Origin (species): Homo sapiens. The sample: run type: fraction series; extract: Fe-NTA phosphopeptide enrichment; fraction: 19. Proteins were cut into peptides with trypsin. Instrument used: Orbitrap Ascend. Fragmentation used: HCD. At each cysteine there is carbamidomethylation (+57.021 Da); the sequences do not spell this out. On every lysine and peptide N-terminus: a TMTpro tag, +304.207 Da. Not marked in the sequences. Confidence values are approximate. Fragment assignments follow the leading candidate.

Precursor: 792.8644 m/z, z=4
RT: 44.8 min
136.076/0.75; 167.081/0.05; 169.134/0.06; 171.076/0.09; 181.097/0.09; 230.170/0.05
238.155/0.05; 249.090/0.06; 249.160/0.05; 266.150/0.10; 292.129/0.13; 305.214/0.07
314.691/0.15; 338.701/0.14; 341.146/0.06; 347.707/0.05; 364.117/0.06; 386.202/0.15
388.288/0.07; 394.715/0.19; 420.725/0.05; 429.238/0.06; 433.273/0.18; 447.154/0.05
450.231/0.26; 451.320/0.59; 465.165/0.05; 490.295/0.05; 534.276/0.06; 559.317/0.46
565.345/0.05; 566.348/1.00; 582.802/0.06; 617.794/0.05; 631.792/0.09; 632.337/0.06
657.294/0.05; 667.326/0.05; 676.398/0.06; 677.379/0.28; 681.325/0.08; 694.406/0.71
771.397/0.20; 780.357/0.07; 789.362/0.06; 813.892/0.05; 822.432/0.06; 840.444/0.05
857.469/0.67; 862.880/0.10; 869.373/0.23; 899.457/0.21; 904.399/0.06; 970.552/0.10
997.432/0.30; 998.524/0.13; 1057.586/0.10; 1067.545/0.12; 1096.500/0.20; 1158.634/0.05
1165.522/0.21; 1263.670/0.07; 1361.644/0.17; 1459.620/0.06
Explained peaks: y_1 +K at 451.320 | y_2 +D at 566.348 | y_3 +Q at 694.406 | y_3++ at 347.707 | y_4 +Y at 857.469 | y_4++ at 429.238 | y_5 +L at 970.552 | y_6 +S at 1057.586 | y_7 +T at 1158.634 | b_1 +Q at 433.273 | b_2 +G at 490.295 | b_3 +S[Phospho] at 657.294 | b_5 +PD at 869.373 | b_6 +Q at 997.432 | b_7 +V at 1096.500 | b_10 +S[Phospho]PV at 1459.620 | y_3-H2O at 676.398 | y_3-NH3 at 677.379 | y_3-H2O++ at 338.701 | y_4-NH3 at 840.444 | y_4-NH3++ at 420.725 | b_3-H3PO4 at 559.317 | b_5-H3PO4 at 771.397 | b_6-H3PO4 at 899.457 | b_7-H3PO4 at 998.524 | b_8-H3PO4 at 1165.522 | b_10-H3PO4 at 1361.644 | int(M[Oxidation]T) at 249.090 | int(YQ) at 292.129 | int(PDQ) at 341.146 | int(SEM[Oxidation]) at 364.117 | int(SEM[Oxidation]T) at 465.165 | immonium Y at 136.076 | intact tag at 305.214
Leading candidate: QGS[Phospho]PDQVS[Phospho]PVSEM[Oxidation]TSTSLYQDK [0.99]
Molecular formula: C115[13C]14H210N28[15N]4O53P2S
Explained intensity: 75%
Bond coverage: 14 of 21
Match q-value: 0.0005
From protein: Microtubule-associated protein 1B (MAP1B, P46821)
Residues: 1436-1457
Species: Homo sapiens